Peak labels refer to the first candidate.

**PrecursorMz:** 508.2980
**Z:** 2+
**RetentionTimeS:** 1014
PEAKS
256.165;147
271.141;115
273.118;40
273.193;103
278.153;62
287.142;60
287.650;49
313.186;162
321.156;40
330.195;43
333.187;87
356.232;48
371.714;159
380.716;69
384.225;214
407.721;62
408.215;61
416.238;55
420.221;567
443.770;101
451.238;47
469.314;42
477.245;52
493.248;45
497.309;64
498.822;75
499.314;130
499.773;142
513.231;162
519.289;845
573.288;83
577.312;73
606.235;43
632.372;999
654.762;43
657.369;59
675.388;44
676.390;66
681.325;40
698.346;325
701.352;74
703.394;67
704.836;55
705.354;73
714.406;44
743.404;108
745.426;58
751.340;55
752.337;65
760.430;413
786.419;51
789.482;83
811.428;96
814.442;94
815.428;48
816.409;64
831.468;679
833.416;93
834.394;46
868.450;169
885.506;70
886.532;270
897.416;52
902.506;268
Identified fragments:
256.17: b3
271.14: internal AAQ
313.19: internal AQL
333.19: y3
356.23: a4
371.71: y7-18^2
380.72: y7^2
384.23: b4
407.72: y8-17^2
416.24: y8^2
420.22: y4
469.31: a5
497.31: b5
519.29: y5
632.37: y6
743.40: y7-17
760.43: y7
814.44: y8-17
831.47: y8
902.51: y9
Shortlist:
- LAAQLVSTGR, probability 0.99
Chemical formula: C43H78N14O14 | Explained intensity: 60% | Bond coverage: 7 of 9 | From protein: DNA ligase (ligA, Q1D0P7) | Residues: 461-470 | Protein's organism: Myxococcus xanthus | Observed mass: 1014.581 Da | Stretches of unproven order: T8-R10

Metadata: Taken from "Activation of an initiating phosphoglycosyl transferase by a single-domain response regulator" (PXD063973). Organism of origin: Myxococcus xanthus DK 1622. Sample conditions: strain: DK1622 background; material: cells. The peptides come from proteins digested with trypsin. The mass spectrometer used was Orbitrap Exploris 480, with HCD as the fragmentation method.